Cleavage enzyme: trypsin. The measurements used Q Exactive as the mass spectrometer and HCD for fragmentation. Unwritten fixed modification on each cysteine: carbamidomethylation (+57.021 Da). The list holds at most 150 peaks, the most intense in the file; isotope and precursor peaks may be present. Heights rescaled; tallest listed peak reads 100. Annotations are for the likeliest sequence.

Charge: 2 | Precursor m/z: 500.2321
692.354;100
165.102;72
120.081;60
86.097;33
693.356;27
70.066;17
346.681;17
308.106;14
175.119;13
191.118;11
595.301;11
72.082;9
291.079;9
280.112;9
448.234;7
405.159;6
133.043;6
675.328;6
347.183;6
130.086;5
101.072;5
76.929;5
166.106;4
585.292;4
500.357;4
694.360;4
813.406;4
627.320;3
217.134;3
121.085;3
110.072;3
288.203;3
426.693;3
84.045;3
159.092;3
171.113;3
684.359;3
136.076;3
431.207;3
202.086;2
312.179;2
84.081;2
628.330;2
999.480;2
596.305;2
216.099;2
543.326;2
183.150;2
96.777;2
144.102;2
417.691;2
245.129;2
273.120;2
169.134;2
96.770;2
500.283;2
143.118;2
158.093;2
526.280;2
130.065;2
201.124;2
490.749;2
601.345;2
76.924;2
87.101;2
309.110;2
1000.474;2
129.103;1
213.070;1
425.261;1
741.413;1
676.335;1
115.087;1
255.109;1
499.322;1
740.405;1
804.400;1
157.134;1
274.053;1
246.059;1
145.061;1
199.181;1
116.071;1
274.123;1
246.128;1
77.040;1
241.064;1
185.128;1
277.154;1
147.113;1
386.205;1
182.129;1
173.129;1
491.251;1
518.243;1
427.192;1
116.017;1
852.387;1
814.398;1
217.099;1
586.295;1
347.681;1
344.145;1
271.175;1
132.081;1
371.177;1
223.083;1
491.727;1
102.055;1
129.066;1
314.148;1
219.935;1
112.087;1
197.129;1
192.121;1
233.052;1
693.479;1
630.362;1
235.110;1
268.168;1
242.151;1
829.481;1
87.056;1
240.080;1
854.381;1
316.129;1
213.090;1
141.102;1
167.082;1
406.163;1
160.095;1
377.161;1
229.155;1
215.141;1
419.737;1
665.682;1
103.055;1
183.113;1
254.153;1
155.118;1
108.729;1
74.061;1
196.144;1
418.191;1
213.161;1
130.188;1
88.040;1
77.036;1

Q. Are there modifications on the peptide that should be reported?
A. None.

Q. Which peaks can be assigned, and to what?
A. y1+ +R 175.119, y2+ +I 288.203, y3+ +C 448.234, y4+ +F 595.301, y5+ +P 692.354, y5++ 346.681, y6+ +C 852.387, y6++ 426.693, b2+ +FC 308.106, b3+ +P 405.159, y1-NH3+ 158.093, y2-NH3+ 271.175, y3-NH3+ 431.207, y5-NH3+ 675.328, a2+ 280.112, a3+ 377.161, int. PF-CO 217.134, int. PF 245.129, int. CI-CO 246.128, int. CI 274.123, int. PFCI 518.243, immonium P 70.066, immonium L/I 86.097, immonium R-NH3 112.087, immonium F 120.081, immonium C(cam) 133.043, immonium L/I isotope 87.101, immonium F isotope 121.085, b2+ isotope 309.110, y5++ isotope 347.183, y5++ 2nd isotope 347.681, b3+ isotope 406.163, y6++ isotope 427.192, y4+ isotope 596.305, y5-NH3+ isotope 676.335, y5+ isotope 693.356, y5+ 2nd isotope 694.360

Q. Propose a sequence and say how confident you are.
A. FCPFCIR (0.99)

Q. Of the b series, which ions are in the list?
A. b2 and b3.